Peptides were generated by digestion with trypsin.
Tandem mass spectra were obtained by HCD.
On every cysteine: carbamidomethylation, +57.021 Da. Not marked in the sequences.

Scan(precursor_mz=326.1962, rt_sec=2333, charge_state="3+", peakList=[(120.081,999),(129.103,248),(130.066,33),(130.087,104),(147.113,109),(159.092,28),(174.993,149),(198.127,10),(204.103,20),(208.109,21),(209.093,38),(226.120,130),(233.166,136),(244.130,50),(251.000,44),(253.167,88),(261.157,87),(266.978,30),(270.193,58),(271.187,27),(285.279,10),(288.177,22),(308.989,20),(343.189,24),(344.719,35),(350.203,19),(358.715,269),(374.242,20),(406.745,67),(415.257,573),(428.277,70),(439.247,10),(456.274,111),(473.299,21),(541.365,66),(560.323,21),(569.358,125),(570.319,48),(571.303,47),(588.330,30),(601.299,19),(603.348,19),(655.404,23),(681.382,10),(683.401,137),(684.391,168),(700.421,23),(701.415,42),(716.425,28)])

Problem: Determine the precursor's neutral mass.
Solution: A neutral mass of 975.567 Da follows from (m/z − 1.00728) × 3.

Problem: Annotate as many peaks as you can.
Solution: 147.11 [y1 +K]; 374.24 [y3 +LN]; 560.32 [y4 +W]; 415.26 [y6^2+ +IR]; 261.16 [b2 +FI]; 603.35 [b4 +RW]; 716.43 [b5 +L]; 358.72 [b5^2+]; 129.10 [y1-H2O]; 130.09 [y1-NH3]; 244.13 [y2-NH3]; 406.75 [y6-NH3^2+]; 350.20 [b5-NH3^2+]; 233.17 [a2]; 270.19 [int. IR]; 343.19 [int. RW]; 456.27 [int. IRW]; 569.36 [int. IRWL]; 570.32 [int. RWLN]; 120.08 [immonium F]; 159.09 [immonium W]

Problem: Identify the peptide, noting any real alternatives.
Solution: FIRWLNK
Confidence: very high